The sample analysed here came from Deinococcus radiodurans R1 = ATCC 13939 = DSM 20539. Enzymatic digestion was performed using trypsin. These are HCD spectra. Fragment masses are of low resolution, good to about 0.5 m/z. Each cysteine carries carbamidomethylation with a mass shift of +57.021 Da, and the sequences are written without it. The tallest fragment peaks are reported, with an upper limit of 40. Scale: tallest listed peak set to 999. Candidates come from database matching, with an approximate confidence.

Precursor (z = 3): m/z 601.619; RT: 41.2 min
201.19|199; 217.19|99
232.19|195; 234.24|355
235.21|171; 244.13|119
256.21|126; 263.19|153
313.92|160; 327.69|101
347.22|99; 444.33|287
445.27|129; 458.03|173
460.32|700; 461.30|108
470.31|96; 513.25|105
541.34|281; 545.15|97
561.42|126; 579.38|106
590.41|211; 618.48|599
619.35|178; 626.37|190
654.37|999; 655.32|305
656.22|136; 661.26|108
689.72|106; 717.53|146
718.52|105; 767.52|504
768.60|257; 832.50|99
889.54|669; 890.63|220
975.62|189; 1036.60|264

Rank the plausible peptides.
M[Oxidation]GHAGAIIM[Oxidation]GDVGTPESK, probability 99%

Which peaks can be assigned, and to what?
234.24 (y2 +SK); 460.32 (y4 +PE); 561.42 (y5 +T); 618.48 (y6 +G); 717.53 (y7 +V); 832.50 (y8 +D); 889.54 (y9 +G); 1036.60 (y10 +M[Oxidation]); 470.31 (b5); 541.34 (b6 +A); 654.37 (b7 +I); 327.69 (b7²⁺); 767.52 (b8 +I); 458.03 (b9²⁺ +M[Oxidation]); 217.19 (y2-NH3); 626.37 (a7); 461.30 (y4 13C); 619.35 (y6 13C); 655.32 (b7 13C); 768.60 (b8 13C); 890.63 (y9 13C)

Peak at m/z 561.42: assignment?
The ion y5 gives the peak at m/z 561.42; it corresponds to the last 5 residues (TPESK), charge 1+.

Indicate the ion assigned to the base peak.
m/z 654.37: b7, the first 7 residues (MGHAGAI), charge 1+.

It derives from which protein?
Succinate--CoA ligase [ADP-forming] subunit alpha (sucD, Q9RUY2), residues 256 to 273.

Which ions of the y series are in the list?
y2, y4, y5, y6, y7, y8, y9 and y10.